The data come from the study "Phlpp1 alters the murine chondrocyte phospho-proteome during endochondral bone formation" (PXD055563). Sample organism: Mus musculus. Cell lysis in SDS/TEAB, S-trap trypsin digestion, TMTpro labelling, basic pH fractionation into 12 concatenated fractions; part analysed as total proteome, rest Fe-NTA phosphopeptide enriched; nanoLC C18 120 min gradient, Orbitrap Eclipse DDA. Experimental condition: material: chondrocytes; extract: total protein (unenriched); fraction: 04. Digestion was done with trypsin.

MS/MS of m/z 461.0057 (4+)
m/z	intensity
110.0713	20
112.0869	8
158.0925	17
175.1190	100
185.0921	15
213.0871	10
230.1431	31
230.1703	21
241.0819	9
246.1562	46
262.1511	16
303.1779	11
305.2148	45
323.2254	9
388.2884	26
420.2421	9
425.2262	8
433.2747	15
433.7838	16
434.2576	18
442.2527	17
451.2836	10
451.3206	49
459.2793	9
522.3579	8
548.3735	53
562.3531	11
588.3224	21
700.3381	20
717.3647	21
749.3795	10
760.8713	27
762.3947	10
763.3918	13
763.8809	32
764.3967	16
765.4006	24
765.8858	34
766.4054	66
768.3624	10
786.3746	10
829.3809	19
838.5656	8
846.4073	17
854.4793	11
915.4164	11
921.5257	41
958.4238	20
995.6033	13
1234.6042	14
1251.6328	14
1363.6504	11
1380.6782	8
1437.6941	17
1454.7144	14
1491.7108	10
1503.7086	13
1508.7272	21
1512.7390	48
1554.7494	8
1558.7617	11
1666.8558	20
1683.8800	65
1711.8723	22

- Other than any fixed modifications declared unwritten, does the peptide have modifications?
  Yes. On the peptide: a TMTpro tag on the N-terminus and a TMTpro tag on K2.

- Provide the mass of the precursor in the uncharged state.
  Neutral mass: 1839.994 Da; formula: (m/z − 1.00728) × 4.

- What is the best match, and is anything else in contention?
  (+304.21)-EK(+304.21)EEEEQRR
Confidence: firm

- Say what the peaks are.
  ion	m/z
y1	175.1190
y3	459.2793
y3(2+)	230.1431
y4	588.3224
y5	717.3647
y6	846.4073
b1	434.2576
b2(2+)	433.7838
b3	995.6033
y1-NH3	158.0925
y3-NH3	442.2527
y5-NH3	700.3381
y6-NH3	829.3809
y7-NH3	958.4238
a2	838.5656
imm. R-NH3	112.0869
intact tag	305.2148

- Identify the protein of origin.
  Eukaryotic translation initiation factor 3 subunit A (Eif3a, P23116), residues 809 to 817.

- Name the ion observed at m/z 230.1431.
  The annotation at m/z 230.1431 is y3(2+), which stands for the last 3 residues (QRR), charge 2+.